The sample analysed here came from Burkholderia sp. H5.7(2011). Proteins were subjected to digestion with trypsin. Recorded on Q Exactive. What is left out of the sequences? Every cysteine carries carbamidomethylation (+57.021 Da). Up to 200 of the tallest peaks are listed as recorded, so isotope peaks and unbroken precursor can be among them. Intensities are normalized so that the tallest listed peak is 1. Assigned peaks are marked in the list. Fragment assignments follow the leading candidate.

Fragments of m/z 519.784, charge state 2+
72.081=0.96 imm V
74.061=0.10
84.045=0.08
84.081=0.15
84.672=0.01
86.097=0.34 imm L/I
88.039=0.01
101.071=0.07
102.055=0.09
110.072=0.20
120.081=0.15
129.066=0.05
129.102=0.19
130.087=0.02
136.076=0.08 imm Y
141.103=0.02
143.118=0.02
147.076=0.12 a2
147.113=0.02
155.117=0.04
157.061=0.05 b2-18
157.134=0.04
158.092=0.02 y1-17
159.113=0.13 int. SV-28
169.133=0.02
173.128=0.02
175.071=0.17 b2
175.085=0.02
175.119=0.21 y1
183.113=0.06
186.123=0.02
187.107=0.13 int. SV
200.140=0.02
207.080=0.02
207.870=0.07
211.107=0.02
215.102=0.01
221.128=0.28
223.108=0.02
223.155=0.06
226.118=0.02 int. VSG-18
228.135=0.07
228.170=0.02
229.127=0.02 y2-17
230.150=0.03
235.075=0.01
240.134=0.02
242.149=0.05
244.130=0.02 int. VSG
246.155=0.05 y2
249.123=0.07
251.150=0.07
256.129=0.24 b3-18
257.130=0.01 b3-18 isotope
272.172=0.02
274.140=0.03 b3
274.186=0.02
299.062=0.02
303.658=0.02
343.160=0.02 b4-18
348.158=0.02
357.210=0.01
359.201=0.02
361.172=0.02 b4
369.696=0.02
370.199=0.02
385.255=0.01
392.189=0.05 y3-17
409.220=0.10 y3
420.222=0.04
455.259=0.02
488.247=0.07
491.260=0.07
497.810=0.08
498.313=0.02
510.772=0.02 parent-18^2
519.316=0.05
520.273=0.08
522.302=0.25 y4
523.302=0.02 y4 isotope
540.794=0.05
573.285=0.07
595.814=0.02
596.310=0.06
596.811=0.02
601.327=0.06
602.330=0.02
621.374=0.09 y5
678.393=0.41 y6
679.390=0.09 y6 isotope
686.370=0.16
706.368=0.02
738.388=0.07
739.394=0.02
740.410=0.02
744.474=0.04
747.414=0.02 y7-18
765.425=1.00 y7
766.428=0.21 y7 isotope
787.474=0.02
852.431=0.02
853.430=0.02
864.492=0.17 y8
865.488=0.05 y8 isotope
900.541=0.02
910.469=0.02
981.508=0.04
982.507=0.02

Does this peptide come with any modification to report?
None to report.

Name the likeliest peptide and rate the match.
SSVSGVLYAR (prob. 99%)

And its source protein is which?
Succinylglutamate desuccinylase/aspartoacylase (NCTC10661_02731, A0AAE8T306, Burkholderia cepacia), residues 333 to 342; the same sequence is also encoded elsewhere (other genes: 15).

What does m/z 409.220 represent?
The identity of the m/z 409.220 peak is y3: the last 3 residues (YAR), charge 1+.

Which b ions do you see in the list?
b2, b3 and b4.